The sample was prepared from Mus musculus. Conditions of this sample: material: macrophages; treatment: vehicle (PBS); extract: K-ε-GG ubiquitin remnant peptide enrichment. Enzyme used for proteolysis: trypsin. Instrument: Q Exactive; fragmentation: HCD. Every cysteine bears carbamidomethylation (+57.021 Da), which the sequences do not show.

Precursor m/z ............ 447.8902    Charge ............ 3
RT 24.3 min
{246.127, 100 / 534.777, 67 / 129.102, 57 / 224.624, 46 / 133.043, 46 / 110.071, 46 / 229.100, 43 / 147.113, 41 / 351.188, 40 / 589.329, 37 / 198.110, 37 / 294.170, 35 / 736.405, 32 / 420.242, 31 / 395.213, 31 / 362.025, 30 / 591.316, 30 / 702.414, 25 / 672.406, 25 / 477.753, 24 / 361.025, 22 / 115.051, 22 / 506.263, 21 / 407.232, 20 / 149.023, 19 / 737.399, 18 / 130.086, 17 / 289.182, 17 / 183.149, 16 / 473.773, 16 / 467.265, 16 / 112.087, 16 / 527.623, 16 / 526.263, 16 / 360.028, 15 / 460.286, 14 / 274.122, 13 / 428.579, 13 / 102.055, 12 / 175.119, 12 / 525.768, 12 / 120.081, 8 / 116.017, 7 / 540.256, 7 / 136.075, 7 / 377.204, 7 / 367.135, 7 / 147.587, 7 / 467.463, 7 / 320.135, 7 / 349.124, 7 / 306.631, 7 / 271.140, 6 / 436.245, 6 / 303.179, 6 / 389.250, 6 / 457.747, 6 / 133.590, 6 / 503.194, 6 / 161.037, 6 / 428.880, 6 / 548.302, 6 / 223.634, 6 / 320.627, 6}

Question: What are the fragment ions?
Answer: 246.13 -> a2+ | 534.78 -> y8++ | 129.10 -> y1-H2O+ | 133.04 -> a1+ | 110.07 -> immonium H | 147.11 -> y1+ | 589.33 -> y4+ | 420.24 -> y6++ | 591.32 -> y9++ | 702.41 -> y5+ | 477.75 -> y7++ | 130.09 -> y1-NH3+ | 526.26 -> y8-NH3++ | 460.29 -> y3+ | 274.12 -> b2+ | 102.06 -> immonium E | 525.77 -> y8-H2O++ | 367.14 -> NDH internal | 389.25 -> y2+ | 503.19 -> b4+ | 320.63 -> b5++

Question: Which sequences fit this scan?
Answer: CLNDHLEAK(gg)K (prob. 99%)

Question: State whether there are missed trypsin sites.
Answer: Missed sites: 0.

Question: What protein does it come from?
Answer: Nuclear receptor coactivator 4 (Ncoa4, Q5U4H9), residues 378 to 387.

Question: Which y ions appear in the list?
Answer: y1, y2, y3, y4, y5, y6, y7, y8 and y9.

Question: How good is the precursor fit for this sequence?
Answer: The calculated value is m/z 447.8908, and the resulting error is -1.4 ppm.